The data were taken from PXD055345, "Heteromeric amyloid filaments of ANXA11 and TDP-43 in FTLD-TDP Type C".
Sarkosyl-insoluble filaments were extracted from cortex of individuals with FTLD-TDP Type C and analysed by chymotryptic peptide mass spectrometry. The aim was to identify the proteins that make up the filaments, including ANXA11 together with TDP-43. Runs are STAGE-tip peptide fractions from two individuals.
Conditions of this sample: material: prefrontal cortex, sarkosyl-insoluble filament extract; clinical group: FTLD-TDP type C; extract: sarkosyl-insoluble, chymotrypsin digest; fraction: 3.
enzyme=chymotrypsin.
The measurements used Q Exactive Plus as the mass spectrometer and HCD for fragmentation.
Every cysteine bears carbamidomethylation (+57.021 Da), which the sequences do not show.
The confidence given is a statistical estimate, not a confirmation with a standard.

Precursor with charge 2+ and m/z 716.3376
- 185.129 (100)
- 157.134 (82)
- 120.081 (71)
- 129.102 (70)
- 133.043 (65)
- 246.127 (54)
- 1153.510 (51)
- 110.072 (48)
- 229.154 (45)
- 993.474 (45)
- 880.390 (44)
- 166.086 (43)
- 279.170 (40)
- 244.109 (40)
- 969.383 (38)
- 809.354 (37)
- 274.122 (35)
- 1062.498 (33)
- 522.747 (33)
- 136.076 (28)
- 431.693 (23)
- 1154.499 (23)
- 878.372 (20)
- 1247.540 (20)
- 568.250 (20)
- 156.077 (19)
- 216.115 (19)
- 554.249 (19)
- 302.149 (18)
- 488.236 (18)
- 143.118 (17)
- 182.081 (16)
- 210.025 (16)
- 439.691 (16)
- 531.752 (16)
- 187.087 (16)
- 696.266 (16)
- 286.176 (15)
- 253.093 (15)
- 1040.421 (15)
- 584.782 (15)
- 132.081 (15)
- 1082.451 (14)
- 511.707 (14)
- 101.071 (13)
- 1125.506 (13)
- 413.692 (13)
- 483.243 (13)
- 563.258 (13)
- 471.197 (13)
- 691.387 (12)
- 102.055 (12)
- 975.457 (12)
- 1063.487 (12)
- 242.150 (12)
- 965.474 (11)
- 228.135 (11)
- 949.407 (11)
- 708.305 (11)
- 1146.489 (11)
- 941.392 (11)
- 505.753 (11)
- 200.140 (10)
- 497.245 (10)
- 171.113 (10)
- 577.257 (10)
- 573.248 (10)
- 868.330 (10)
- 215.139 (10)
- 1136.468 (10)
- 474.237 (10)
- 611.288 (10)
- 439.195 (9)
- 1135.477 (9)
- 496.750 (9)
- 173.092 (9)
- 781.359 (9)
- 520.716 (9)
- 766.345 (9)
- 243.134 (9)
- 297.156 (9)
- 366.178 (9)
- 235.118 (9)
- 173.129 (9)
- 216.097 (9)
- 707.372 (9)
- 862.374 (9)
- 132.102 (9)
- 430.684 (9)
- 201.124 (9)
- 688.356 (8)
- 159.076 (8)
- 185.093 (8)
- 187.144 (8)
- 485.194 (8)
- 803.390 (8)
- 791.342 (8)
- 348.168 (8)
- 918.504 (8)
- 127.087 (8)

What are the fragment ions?
immonium H = 110.07 | immonium F = 120.08 | immonium C(cam) = 133.04 | a2 = 157.13 | y1 = 166.09 | b2 = 185.13 | int. TGG = 216.10 | y2 = 279.17 | b3 = 286.18 | b9-H2O^2+ = 431.69 | y3 = 439.20 | b10-H2O^2+ = 488.24 | b10^2+ = 497.25 | b11-H2O^2+ = 568.25 | b11^2+ = 577.26 | b7-H2O = 611.29 | b8 = 766.35 | y6 = 803.39 | b9-H2O = 862.37 | b9 = 880.39 | a10 = 965.47 | b10-H2O = 975.46 | b10 = 993.47 | a11 = 1125.51 | b11-NH3 = 1136.47 | y10 = 1146.49 | b11 = 1153.51 | y11 = 1247.54

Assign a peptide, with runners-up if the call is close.
IATGGNDHNICIF
Reliability: 99%

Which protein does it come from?
Phospholipase A-2-activating protein (PLAA, Q9Y263), residues 85 to 97.

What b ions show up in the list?
b2, b3, b8, b9, b10 and b11.

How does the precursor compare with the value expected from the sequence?
We calculate m/z 716.3379, so the error is -0.4 ppm.

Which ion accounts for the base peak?
The ion b2 gives the peak at m/z 185.129; it corresponds to the first 2 residues (IA), charge 1+.